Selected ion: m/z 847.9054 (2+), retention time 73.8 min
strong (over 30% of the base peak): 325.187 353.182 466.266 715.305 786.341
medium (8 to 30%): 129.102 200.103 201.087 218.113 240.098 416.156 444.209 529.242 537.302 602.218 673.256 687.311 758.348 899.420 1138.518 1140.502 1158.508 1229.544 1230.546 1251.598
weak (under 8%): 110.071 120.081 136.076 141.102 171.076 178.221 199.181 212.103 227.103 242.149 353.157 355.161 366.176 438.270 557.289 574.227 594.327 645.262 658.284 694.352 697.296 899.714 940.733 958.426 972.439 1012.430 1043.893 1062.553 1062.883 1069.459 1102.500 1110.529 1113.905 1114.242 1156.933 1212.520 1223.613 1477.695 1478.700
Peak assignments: y2 (218.113), y4 (444.209), y5 (557.289), y6 (694.352), y8 (972.439), y10 (1158.508), y11 (1229.544), b2 (240.098), b3 (353.182), b4 (466.266), b5 (537.302), b6 (594.327), b10 (1138.518), b11 (1251.598), b13 (1477.695), y2-H2O (200.103), y2-NH3 (201.087), y10-H2O (1140.502), y11-NH3 (1212.520), a2 (212.103), a3 (325.187), a4 (438.270), a10 (1110.529), a11 (1223.613), internal PE (227.103), internal QI (242.149), internal PEQ (355.161), internal DHL (366.176), internal YDH (416.156), internal YDHL (529.242), H immonium (110.071), Y immonium (136.076), y11 isotope (1230.546), b13 isotope (1478.700)
Sequence: (-17.03)-QQILAGEYDHLPEQA
Match probability: 0.99
Chemical formula: C75H111N19O26 | Calculated mass: 1693.7948 Da | Error: +0.9 ppm | Explained intensity: 64% | Bond coverage: 10 of 14

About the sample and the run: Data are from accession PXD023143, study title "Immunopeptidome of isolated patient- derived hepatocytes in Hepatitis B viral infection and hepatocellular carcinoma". The sample comes from Homo sapiens. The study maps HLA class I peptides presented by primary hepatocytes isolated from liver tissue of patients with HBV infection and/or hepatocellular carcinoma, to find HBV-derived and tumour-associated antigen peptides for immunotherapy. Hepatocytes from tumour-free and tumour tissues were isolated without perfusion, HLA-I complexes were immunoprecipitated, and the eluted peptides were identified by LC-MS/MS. Conditions of this sample: extract: HLA-I bound peptides (immunoprecipitation). A protease was not used on the sample before the peptides were measured. Precursors were fragmented using HCD; instrument: Orbitrap Fusion Lumos.